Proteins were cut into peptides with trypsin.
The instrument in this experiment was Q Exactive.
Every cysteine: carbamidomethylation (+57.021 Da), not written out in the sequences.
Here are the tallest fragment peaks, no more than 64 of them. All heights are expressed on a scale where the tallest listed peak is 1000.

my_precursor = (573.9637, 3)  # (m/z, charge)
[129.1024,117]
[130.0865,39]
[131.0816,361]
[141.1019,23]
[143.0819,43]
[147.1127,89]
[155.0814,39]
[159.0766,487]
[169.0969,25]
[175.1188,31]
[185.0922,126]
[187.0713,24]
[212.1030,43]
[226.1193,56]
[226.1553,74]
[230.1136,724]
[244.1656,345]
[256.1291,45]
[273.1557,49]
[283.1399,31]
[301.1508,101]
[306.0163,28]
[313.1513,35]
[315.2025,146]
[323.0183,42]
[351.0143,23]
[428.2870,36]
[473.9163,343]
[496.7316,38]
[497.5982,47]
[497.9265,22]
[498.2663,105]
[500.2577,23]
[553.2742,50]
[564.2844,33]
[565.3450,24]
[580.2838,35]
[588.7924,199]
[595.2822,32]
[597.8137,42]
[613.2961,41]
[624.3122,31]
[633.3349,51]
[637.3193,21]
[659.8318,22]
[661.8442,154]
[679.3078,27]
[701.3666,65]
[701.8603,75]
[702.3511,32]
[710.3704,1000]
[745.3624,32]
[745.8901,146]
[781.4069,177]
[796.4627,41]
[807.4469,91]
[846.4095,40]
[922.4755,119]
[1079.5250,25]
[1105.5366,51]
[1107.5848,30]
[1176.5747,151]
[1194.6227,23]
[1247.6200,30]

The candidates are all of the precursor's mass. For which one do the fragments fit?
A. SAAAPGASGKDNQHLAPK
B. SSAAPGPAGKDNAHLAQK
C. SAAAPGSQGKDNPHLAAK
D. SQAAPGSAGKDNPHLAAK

Choice A (SAAAPGASGKDNQHLAPK).

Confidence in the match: 99%
Peak identities:
129.1024: y(1)-H2O
130.0865: y(1)-NH3
131.0816: a(2)
141.1019: internal AP-CO
143.0819: internal AA
147.1127: y(1)
155.0814: internal PG
159.0766: b(2)
169.0969: internal AP
212.1030: b(3)-H2O
226.1193: internal APG
226.1553: y(2)-H2O
230.1136: b(3)
244.1656: y(2)
273.1557: a(4)
283.1399: b(4)-H2O
301.1508: b(4)
313.1513: internal PGAS
315.2025: y(3)
428.2870: y(4)
497.5982: y(15)+++
498.2663: internal PGASGK
565.3450: y(5)
595.2822: b(8)-H2O
597.8137: y(11)++
613.2961: b(8)
633.3349: y(12)++
661.8442: y(13)++
701.3666: y(14)-H2O++
701.8603: y(14)-NH3++
710.3704: y(14)++
745.8901: y(15)++
781.4069: y(16)++
807.4469: y(7)
922.4755: y(8)
1107.5848: y(10)
1194.6227: y(11)